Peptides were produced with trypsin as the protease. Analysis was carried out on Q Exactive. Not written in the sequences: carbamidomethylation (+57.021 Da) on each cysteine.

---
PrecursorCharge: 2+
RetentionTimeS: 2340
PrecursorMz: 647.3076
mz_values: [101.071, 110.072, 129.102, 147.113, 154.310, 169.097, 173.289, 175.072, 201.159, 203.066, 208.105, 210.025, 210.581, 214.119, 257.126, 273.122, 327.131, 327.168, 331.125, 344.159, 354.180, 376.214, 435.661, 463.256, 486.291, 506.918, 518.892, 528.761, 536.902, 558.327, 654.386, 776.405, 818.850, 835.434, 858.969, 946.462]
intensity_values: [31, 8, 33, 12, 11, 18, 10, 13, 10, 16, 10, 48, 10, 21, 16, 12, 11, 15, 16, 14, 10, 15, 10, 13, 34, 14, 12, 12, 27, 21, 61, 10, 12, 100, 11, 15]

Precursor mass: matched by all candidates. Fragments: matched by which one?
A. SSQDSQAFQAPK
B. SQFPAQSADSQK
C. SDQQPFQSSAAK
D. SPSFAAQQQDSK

SDQQPFQSSAAK, labeled C.

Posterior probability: 0.99
Peak assignments: 147.113 is y1 | 376.214 is y4 | 463.256 is y5 | 835.434 is y8 | 203.066 is b2 | 331.125 is b3 | 129.102 is y1-H2O | 946.462 is y9-NH3 | 175.072 is a2 | 354.180 is internal-QQP | 101.071 is immonium Q